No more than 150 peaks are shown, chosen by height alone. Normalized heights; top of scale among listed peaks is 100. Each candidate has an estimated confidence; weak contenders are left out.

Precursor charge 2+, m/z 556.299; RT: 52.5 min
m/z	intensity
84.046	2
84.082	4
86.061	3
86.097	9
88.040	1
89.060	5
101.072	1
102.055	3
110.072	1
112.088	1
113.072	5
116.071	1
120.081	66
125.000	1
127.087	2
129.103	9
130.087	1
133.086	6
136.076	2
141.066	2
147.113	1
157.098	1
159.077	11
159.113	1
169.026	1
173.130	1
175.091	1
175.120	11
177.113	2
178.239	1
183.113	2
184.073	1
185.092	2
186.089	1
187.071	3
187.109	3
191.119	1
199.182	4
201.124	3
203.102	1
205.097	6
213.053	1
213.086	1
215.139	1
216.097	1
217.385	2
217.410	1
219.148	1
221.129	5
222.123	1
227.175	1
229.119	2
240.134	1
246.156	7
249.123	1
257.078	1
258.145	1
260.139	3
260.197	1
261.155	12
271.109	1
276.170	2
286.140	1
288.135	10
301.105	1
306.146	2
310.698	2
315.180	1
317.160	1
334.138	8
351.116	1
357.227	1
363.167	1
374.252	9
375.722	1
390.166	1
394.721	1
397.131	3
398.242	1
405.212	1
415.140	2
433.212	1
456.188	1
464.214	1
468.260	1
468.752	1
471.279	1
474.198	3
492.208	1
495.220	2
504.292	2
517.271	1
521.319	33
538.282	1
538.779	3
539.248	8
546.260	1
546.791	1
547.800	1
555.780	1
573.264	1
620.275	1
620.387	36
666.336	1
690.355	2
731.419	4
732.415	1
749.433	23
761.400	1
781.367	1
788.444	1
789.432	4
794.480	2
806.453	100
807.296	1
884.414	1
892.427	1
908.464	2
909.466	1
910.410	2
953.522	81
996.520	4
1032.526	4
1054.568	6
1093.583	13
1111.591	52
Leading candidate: GTFGEVFKAR
Assignment confidence: almost certain, 99%
Other contenders: -
Modified residues: none
Elemental formula: C51H78N14O14
Calculated mass: 1110.5822 Da
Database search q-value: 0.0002
Source protein: Cyclin-dependent kinase 9 (CDK9, P50750)
Position in protein: 28-37
Protein's organism: Homo sapiens
Precursor neutral mass: 1110.583 Da
Labelled peaks: 806.453 = y7, 953.522 = y8, 120.081 = imm F, 1111.591 = parent, 620.387 = y5, 521.319 = y4, 749.433 = y6, 175.120 = y1, 159.077 = b2, 288.135 = b3-H2O, 374.252 = y3, 334.138 = internal FGE, 246.156 = y2, 1054.568 = y9, 205.097 = internal FG, 221.129 = internal TF-CO, 731.419 = y6-H2O, 84.082 = imm K-NH3, 789.432 = y7-NH3, 201.124 = internal EV-CO, 474.198 = b5-H2O, 187.071 = internal GE, 102.055 = imm E, 504.292 = y4-NH3, 141.066 = b2-H2O, 84.046 = imm E-H2O, 310.698 = y5^2, 276.170 = internal FK, 306.146 = b3, 229.119 = internal EV, 363.167 = b4, 286.140 = internal GEV, 788.444 = y7-H2O, 492.208 = b5, 464.214 = a5, 249.123 = internal TF, 573.264 = b6-H2O, 433.212 = internal FGEV, 468.260 = y8-H2O^2, 357.227 = y3-NH3, 468.752 = y8-NH3^2, 112.088 = imm R-NH3, 394.721 = y7-H2O^2

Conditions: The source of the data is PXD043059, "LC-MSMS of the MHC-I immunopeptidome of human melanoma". Organism: Homo sapiens. The study maps the MHC class I immunopeptidome of human melanoma to identify tumor antigens for immunotherapy. HLA class I-bound peptides were immunopurified and sequenced by LC-MS/MS, and the peptides were identified against sample-specific databases built from RNA-sequencing. The deposited runs come from several melanoma samples (cell lines or tumor tissues), each injected once or twice, with no treatment groups. Conditions of this sample: extract: MHC class I immunoprecipitated peptides. A protease was not used on the sample before the peptides were measured. Analysis was carried out on orbitrap.